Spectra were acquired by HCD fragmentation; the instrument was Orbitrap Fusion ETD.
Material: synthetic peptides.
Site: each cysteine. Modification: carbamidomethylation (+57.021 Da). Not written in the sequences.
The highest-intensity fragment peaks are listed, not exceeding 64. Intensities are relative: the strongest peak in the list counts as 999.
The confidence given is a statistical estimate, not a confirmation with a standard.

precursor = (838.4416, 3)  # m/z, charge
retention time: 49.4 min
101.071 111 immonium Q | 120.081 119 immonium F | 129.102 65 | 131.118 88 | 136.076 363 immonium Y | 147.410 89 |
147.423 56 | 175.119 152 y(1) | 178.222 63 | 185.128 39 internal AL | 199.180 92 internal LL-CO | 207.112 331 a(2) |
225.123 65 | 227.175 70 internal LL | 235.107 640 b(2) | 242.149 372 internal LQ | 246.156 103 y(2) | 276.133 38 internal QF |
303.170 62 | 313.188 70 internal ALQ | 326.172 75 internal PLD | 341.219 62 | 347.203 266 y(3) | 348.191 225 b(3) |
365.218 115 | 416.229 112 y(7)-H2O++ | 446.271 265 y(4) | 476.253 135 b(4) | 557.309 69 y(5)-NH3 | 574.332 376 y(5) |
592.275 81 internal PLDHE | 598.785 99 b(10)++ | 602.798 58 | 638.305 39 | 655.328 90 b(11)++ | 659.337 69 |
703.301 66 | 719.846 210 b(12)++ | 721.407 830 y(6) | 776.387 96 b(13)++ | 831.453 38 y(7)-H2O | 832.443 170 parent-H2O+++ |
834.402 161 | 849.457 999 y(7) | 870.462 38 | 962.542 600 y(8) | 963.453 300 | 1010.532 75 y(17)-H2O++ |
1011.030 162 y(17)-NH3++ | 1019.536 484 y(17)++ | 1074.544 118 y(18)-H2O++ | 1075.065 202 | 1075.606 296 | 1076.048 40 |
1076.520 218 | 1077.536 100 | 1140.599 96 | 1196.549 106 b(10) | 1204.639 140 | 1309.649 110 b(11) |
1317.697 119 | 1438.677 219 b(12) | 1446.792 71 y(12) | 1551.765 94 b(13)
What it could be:
- YALQPLDHEELELLQFQVTAR | high, 99%
Modifications: none
Calculated monoisotopic mass: 2512.2962 Da
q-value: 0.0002
Precursor neutral mass: 2512.303 Da
Specificity: one end was not made by the enzyme
Order not fixed by the main ion series: Y1-A2, P5-E9